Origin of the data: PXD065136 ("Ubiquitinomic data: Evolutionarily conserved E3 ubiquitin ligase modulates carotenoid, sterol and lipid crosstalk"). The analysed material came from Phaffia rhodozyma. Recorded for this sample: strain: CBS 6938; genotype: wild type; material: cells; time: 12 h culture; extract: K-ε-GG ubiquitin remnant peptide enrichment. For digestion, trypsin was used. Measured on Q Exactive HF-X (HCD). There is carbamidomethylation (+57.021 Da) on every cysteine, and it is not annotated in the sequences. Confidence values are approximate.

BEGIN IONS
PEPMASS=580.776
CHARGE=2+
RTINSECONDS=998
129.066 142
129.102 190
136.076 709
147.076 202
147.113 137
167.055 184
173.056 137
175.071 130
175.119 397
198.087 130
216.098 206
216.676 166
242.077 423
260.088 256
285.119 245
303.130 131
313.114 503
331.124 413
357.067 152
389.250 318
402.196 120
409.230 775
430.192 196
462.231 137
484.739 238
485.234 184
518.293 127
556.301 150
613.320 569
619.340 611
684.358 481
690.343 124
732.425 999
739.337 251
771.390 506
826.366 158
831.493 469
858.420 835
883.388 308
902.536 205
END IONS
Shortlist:
#1 SSQSSAGFPHR (prob. 99%)
Molecular formula: C48H73N17O17
Calculated mass: 1159.5370 Da
Share of listed intensity explained: 41%
Source protein: Folic acid synthesis protein FOL1 (A0A0F7SKC3)
Taxon: Phaffia rhodozyma
Neutral mass: 1159.537 Da
Residues whose order the peaks leave open: P9-H10
Ions assigned: 175.12 [y(1) +R], 409.23 [y(3) +PH], 556.30 [y(4) +F], 613.32 [y(5) +G], 684.36 [y(6) +A], 771.39 [y(7) +S], 858.42 [y(8) +S], 175.07 [b(2) +SS], 303.13 [b(3) +Q], 484.74 [y(9)-18^2], 485.23 [y(9)-17^2], 285.12 [b(3)-18], 147.08 [a(2)], 198.09 [SAG-18 internal], 216.10 [SAG internal]
Probably mixed in: GGYGSGGYGGGGSK (2+), giving 147.11 [y(1)], 462.23 [y(6)], 739.34 [y(9)], 826.37 [y(10)], 883.39 [y(11)]